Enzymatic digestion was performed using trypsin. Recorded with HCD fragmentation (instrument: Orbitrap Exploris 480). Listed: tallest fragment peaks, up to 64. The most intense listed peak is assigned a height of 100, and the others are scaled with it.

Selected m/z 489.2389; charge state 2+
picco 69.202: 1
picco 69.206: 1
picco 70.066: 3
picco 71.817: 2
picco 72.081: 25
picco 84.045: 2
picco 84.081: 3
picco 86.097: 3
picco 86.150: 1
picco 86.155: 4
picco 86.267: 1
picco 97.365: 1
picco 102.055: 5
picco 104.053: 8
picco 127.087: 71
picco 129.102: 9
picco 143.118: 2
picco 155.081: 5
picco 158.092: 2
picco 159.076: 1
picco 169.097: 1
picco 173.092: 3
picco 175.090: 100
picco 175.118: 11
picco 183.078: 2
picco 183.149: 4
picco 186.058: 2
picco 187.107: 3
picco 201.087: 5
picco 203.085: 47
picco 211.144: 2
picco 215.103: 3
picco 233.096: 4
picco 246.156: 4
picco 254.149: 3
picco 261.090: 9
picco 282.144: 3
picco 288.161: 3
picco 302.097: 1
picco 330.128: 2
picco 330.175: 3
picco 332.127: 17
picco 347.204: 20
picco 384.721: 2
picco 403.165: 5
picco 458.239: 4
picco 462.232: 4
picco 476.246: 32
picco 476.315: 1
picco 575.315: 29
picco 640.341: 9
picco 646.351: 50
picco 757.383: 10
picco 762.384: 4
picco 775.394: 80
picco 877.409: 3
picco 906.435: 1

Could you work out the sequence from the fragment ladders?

The precursor appears at m/z 489.2389 with charge 2+; its neutral mass is 976.463 Da.

The y ladder begins at 19.018 (water plus a proton) and is read from the C-terminus:
y1 175.118: +156.100 = R
y2 246.156: +71.038 = A
y3 347.204: +101.048 = T
y4 476.246: +129.042 = E
y5 575.315: +99.069 = V
y6 646.351: +71.036 = A
y7 775.394: +129.043 = E
y8 906.435: +131.041 = M
What remains between the final y ion and the whole peptide (MH+)? 71.04 = A

Take a proton (1.007) as the start and read the b series from the N-terminus:
b2 203.085: +202.078 = possibly A + M, or C + V, or D + S, or T + T
b3 332.127: +129.042 = E
b4 403.165: +71.038 = A

Matched to AMEAVETAR, 976.465 Da calc.

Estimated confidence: high
Annotation: y1 (175.118), y2 (246.156), y3 (347.204), y4 (476.246), y5 (575.315), y5++ (288.161), y6 (646.351), y7 (775.394), y8 (906.435), b2 (203.085), b3 (332.127), b4 (403.165), y1-NH3 (158.092), y3-NH3 (330.175), y4-H2O (458.239), y7-H2O (757.383), a2 (175.090), internal TA-H2O (155.081), internal TA (173.092), internal EA-H2O (183.078), internal EA (201.087), internal ME-CO (233.096), internal ME (261.090), Imm-V (72.081), Imm-E-H2O (84.045), Imm-E (102.055), Imm-M (104.053)